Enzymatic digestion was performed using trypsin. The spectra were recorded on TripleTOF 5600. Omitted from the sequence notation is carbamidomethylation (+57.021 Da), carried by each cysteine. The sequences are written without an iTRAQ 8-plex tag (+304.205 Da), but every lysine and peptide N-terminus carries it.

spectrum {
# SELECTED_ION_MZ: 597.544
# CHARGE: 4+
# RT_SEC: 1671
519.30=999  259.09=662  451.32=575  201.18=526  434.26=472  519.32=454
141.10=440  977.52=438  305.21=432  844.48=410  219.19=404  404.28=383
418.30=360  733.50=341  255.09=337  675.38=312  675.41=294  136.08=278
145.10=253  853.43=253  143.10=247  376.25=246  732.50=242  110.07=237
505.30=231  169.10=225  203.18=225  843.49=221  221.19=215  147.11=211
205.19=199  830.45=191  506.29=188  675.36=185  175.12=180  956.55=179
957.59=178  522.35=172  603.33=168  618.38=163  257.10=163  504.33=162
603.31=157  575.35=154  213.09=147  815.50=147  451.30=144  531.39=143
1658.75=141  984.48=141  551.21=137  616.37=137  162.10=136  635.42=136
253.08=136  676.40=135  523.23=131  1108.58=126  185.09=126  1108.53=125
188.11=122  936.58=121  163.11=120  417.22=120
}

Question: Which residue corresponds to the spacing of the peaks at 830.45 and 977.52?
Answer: Delta = 147.07; match: phenylalanine (F) (residue mass 147.07).

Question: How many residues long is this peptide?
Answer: It has 19 residues.

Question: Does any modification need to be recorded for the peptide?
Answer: No, none.

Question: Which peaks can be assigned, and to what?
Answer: [(175.12, "y1"), (417.22, "y3"), (603.33, "y5"), (830.45, "y7"), (977.52, "y8"), (1108.58, "y9"), (1658.75, "y15"), (404.28, "b1"), (519.30, "b2"), (616.37, "b3"), (110.07, "immonium H")]

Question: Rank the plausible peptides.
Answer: VDPLPDGSGHMFNLSVQNR - 0.98

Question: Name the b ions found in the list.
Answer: b1, b2 and b3.

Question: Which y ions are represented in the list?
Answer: y1, y3, y5, y7, y8, y9 and y15.

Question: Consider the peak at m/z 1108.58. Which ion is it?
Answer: Peak at m/z 1108.58, assigned y9: the last 9 residues (MFNLSVQNR), charge 1+.

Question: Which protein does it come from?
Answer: Single-stranded DNA-binding protein (Ahy_A03g010942, A0A445DP24), residues 181 to 199 (not unique: other genes encoding it, 1).